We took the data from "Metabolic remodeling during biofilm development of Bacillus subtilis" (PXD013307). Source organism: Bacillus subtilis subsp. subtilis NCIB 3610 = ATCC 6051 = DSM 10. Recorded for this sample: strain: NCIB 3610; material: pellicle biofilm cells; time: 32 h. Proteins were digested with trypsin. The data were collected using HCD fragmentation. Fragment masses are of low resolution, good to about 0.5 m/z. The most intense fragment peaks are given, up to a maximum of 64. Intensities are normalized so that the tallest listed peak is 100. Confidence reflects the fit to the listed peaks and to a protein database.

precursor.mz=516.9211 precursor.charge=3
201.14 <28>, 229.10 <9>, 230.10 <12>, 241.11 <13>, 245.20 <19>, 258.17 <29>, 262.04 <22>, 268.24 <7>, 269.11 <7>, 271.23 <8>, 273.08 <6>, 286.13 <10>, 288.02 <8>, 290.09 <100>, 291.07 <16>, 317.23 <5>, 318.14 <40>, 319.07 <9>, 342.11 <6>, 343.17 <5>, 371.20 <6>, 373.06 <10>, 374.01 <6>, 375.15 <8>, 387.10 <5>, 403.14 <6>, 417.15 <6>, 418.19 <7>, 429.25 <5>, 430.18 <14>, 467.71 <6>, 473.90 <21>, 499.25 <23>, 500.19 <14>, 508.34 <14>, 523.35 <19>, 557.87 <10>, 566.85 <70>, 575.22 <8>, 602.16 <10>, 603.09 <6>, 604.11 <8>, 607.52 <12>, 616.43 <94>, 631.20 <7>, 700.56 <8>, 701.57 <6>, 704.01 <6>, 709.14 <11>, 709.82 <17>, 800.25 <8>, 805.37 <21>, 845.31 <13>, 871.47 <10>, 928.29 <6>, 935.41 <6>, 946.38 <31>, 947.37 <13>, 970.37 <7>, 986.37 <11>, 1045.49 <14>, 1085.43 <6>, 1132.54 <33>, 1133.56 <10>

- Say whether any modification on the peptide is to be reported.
  No, none.

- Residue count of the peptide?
  The peptide has 13 residues.

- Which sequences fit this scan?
  1. MWVSVTSRPNEDK (prob. 99%)

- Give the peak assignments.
  262.04 = y2, 602.16 = y5, 845.31 = y7, 946.38 = y8, 473.90 = y8++, 1045.49 = y9, 523.35 = y9++, 1132.54 = y10, 566.85 = y10++, 616.43 = y11++, 709.82 = y12++, 318.14 = b2, 417.15 = b3, 373.06 = y3-H2O, 557.87 = y10-H2O++, 387.10 = b7-H2O++, 290.09 = a2, 575.22 = a5, 1133.56 = y10 iso1

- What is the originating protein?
  Polyketide synthase PksN (pksN, O31782), residues 4943 to 4955.